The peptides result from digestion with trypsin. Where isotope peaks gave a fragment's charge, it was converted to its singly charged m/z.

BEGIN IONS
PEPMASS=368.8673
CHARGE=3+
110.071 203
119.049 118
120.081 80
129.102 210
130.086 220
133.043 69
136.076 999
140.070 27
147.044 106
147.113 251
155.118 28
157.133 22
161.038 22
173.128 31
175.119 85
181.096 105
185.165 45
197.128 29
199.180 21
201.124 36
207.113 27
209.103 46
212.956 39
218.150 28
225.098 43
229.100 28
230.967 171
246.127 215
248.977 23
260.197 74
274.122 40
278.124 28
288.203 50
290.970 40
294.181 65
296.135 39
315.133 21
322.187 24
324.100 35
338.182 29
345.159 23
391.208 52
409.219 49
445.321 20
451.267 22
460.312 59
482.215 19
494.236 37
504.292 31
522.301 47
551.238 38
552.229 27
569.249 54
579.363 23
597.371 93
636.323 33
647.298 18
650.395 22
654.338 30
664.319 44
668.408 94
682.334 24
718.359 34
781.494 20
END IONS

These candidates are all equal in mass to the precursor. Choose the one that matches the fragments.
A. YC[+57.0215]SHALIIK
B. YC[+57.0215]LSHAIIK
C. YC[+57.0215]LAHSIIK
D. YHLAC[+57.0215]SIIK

(C)
Matches (b and y ions) = 4 for A, 5 for B, 7 for C and 3 for D.

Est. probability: 99%
Assigned peaks:
imm(H)	110.071
y_1-18	129.102
y_1-17	130.086
imm(C(cam))	133.043
imm(Y)	136.076
y_1	147.113
internal-SI-28	173.128
internal-SI	201.124
internal-AH	209.103
internal-HS	225.098
internal-C[+57.0215]L-28	246.127
y_2	260.197
internal-C[+57.0215]L	274.122
internal-AHS-18	278.124
internal-AHS	296.135
internal-LAH	322.187
b_2	324.100
internal-HSI	338.182
internal-C[+57.0215]LA	345.159
internal-LAHS	409.219
internal-HSII	451.267
y_4	460.312
internal-C[+57.0215]LAH	482.215
y_5-18	579.363
y_5	597.371
y_6-18	650.395
y_6	668.408
y_7	781.494